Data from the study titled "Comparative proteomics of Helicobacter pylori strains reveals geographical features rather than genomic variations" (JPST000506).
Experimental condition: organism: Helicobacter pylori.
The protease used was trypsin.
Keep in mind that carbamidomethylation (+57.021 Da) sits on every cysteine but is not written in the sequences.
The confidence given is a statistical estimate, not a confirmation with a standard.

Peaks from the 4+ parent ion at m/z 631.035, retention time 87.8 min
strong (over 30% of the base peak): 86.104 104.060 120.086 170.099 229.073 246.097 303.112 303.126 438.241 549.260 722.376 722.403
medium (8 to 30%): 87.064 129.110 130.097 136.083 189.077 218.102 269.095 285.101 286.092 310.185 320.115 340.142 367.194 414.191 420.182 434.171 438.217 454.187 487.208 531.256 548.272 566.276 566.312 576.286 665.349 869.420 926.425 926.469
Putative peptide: NMGMIASSTTNNGAMNGFGVQAGYK, probability 90%
Molecular formula: C104H165N31O36S3; Intensity explained: 45%; Backbone bonds with an ion: 10 of 24; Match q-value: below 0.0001; Species: Helicobacter pylori
Fragment matches:
m/z 218.102: a2
m/z 246.097: b2
m/z 285.101: b3-H2O
m/z 286.092: b3-NH3
m/z 303.112: b3
m/z 310.185: y2
m/z 367.194: y3
m/z 420.182: QAGY internal
m/z 438.241: y4
m/z 549.260: y5-NH3
m/z 566.276: y5
m/z 665.349: y6
m/z 722.376: y7
m/z 869.420: y8
m/z 926.469: y9